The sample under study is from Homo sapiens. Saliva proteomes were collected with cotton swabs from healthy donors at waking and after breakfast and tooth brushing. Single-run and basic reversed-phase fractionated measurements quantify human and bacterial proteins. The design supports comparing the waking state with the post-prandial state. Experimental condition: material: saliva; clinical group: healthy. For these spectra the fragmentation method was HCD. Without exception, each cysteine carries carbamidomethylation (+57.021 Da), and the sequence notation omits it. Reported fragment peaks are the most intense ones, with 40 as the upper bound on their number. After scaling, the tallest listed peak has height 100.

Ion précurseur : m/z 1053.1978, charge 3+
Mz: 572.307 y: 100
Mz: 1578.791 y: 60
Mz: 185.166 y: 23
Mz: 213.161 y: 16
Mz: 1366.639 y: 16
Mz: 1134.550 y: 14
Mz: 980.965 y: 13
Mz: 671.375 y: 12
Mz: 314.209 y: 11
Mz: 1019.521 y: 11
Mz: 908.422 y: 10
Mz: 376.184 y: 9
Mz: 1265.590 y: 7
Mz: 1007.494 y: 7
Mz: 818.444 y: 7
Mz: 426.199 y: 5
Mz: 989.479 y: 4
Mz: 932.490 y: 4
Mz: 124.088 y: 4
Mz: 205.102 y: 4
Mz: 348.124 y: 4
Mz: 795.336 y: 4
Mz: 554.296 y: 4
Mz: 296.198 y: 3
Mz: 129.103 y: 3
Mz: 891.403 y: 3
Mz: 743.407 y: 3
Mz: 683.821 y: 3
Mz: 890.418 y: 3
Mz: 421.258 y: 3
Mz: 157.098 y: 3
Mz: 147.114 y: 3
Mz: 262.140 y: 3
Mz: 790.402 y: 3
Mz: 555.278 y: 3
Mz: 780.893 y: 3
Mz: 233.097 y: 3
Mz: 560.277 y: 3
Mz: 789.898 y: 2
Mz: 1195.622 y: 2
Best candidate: KPLYTPGQQVYFRIVTMDSNFVPVNDK with an M+1 precursor, probability 45%; alternatively KPLYTPGQQ[+0.9840]VYFRIVTMDSNFVPVNDK, probability 25%; alternatively KPLYTPGQ[+0.9840]QVYFRIVTMDSNFVPVNDK, probability 20%
Protein match: Alpha-2-macroglobulin-like protein 1 (A2ML1, A8K2U0) | Observed mass: 3156.572 Da (M+1 peak)
Fragment ions, taking the likeliest candidate: y1-H2O = 129.103, y1 = 147.114, int IV-CO = 185.166, int TM-CO = 205.102, int IV = 213.161, int TM = 233.097, y2 = 262.140, int VPV = 296.198, int IVT = 314.209, int TMD = 348.124, y3 = 376.184, int PVND = 426.199, y5-H2O = 554.296, y5-NH3 = 555.278, y5 = 572.307, y6 = 671.375, y12²⁺ = 683.821, y14-H2O²⁺ = 780.893, y14²⁺ = 789.898, y14²⁺ 13C = 790.402, y7 = 818.444, y8 = 932.490, y9 = 1019.521, y10 = 1134.550, y11 = 1265.590, y12 = 1366.639, y14 = 1578.791